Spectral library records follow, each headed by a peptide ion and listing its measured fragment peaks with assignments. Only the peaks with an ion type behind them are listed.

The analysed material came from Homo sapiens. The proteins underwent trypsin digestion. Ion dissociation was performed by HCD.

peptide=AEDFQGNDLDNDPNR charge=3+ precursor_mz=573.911
958.429,30 y8
877.332,152 b8
860.309,57 b8-NH3
859.328,16 b8-H2O
843.405,53 y7
826.378,18 y7-NH3
730.312,418 y6
713.287,113 y6-NH3
712.302,32 y6-H2O
615.286,280 y5
598.260,29 y5-NH3
591.242,109 b5
501.242,135 y4
463.184,84 b4
458.191,18 int. NDLD
435.188,115 a4
415.157,45 int. QGND
400.183,21 int. GNDL
391.161,55 int. DFQ
386.215,1000 y3
369.188,55 y3-NH3
368.204,41 y3-H2O
345.105,24 int. DND
344.145,19 int. DLD
316.114,235 b3
289.162,45 y2
287.099,99 int. GND
276.135,52 int. FQ
272.136,23 y2-NH3
263.103,59 int. DF
245.075,27 int. ED
235.108,82 int. DF-CO
230.077,64 int. ND
229.117,41 int. DL
212.104,18 int. PN
201.124,49 int. DL-CO
201.087,171 b2
175.119,86 y1
173.092,128 a2
172.072,44 int. GN
120.081,52 imm(F)
Reliability: 99%

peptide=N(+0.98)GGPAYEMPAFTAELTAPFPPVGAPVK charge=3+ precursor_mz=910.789
1437.591,88 b14
1293.750,30 y13
1290.553,32 b13-H2O
1237.521,63 b12
1219.510,70 b12-H2O
1180.675,140 y12
1136.472,128 b11
1079.628,156 y11
1008.589,1000 y10
989.404,113 b10
821.313,215 b8
803.309,37 b8-H2O
764.467,691 y8
690.273,93 b7
672.256,40 b7-H2O
667.416,65 y7
617.292,94 int. PAFTAE
561.232,81 b6
543.224,32 b6-H2O
533.236,43 a6
471.296,60 y5
422.240,112 int. PPVGA
398.167,88 b5
382.737,152 y8²⁺
380.157,34 b5-H2O
343.234,123 y3
302.135,54 int. TAE
294.181,50 int. PPV
245.128,79 int. PF
226.119,30 int. GPA
217.134,89 int. PF-CO
215.138,31 int. LT
201.087,76 int. AE
197.129,77 int. PV
Reliability: 99%

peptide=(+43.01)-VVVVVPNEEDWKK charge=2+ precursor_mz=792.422
1342.700,120 y11
1243.632,305 y10
1144.563,421 y9
1045.494,1000 y8
948.443,48 y7
771.293,54 int. PNEEDW
585.212,78 int. PNEED
576.310,37 y4
572.784,58 y9²⁺
523.249,89 y8²⁺
461.285,83 y3
440.286,412 b4
341.218,742 b3
298.211,112 int. VVV
245.075,36 int. ED
242.150,644 b2
199.144,109 int. VV
171.149,51 int. VV-CO
147.113,52 y1
143.081,197 b1
Reliability: 99%